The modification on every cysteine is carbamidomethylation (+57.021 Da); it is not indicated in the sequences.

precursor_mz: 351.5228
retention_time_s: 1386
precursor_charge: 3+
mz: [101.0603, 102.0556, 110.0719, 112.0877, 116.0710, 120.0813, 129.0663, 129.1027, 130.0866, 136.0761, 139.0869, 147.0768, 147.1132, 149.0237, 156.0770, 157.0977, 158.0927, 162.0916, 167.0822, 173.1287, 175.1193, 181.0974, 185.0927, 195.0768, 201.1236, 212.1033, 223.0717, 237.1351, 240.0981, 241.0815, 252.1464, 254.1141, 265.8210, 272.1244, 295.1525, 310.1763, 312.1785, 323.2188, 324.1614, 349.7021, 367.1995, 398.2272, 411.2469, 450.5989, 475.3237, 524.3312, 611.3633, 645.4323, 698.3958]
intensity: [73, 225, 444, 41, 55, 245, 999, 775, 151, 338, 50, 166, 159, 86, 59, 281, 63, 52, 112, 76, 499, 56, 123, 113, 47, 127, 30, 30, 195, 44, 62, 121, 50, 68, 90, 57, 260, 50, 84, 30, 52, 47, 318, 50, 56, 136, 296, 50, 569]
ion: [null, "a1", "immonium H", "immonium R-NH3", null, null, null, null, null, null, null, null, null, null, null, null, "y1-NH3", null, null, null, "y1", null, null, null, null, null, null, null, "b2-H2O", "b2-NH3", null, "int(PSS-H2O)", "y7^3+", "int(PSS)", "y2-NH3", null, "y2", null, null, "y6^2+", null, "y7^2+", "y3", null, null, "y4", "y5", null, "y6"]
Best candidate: EQPSSIVHR
Confidence: firm
PTMs: none; Elemental formula: C44H73N15O15; Calculated monoisotopic mass: 1051.5411 Da; Mass error: +5.2 ppm; Explained intensity: 43%; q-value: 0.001; Source protein: EGF-containing fibulin-like extracellular matrix protein 2 (EFEMP2, A0A5F5PL54); Residues: 412-420; Taxon: Equus caballus

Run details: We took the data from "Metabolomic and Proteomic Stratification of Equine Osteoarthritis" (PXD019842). Origin (species): Equus caballus. Conditions of this sample: material: synovial fluid; extract: ProteoMiner depleted. Cleavage enzyme: trypsin. Spectra from Q Exactive.